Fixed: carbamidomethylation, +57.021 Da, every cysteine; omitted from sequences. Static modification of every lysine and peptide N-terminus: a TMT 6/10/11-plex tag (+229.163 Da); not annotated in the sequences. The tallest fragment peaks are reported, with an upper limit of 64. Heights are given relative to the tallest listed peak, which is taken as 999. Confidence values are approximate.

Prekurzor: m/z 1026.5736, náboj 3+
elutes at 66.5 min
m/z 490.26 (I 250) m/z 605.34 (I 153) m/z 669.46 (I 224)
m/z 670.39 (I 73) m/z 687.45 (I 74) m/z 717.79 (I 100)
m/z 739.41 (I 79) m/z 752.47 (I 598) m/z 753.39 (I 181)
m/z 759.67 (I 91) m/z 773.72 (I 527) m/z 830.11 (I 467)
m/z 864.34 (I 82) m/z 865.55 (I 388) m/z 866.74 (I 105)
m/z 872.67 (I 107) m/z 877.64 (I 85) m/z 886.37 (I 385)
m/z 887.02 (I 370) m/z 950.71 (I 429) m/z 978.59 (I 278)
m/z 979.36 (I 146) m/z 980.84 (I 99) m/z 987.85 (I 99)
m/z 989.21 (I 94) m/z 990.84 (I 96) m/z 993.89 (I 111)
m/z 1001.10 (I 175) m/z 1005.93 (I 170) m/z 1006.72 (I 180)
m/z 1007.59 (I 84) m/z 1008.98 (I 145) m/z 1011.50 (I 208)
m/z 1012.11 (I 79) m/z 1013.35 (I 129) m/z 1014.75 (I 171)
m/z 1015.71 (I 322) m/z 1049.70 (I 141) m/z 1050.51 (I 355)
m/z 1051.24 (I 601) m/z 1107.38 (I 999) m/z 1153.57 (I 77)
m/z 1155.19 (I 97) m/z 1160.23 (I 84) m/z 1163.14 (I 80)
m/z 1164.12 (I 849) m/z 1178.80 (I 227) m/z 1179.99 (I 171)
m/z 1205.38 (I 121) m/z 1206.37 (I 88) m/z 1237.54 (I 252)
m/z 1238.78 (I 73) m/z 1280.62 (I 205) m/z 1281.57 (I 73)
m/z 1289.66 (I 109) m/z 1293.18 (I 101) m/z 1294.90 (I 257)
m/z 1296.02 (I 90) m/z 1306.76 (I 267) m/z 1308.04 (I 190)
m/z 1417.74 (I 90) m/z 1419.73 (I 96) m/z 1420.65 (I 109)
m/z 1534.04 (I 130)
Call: PNLDLLEQQHQLIQEALIFDNK, 0.99
Modified residues: only the fixed ones
Molecular formula: C133[13C]8H227N33[15N]2O41
Precursor mass error: +0.9 ppm
Bonds covered: 13 of 21
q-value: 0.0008
Protein: Alpha-actinin-4 (ACTN4, O43707)
Taxon: Homo sapiens
Residues whose order the peaks leave open: P1-D4, L5-Q9, N21-K22
Peak identities:
* 605.34 = y3
* 752.47 = y4
* 865.55 = y5
* 978.59 = y6
* 1049.70 = y7
* 1178.80 = y8
* 1306.76 = y9
* 1419.73 = y10
* 1205.38 = y18++
* 669.46 = b4
* 1280.62 = b9
* 1417.74 = b10
* 773.72 = b11++
* 830.11 = b12++
* 886.37 = b13++
* 950.71 = b14++
* 1050.51 = b16++
* 1107.38 = b17++
* 1164.12 = b18++
* 1237.54 = b19++
* 1294.90 = b20++
* 490.26 = y2 or y6++
* 877.64 = b13-H2O++ or b6-H2O
* 670.39 = b4 isotope
* 753.39 = y4 isotope
* 866.74 = y5 isotope
* 1179.99 = y8 isotope
* 1281.57 = b9 isotope

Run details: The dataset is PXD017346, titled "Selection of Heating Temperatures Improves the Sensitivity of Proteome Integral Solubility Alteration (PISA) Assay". The sample material stems from Homo sapiens. Sample conditions: material: cell line lysate. The protein sample was treated with trypsin for digestion. The instrument was Orbitrap Fusion, and the fragmentation method was CID. Fragment tolerance: 0.5 m/z.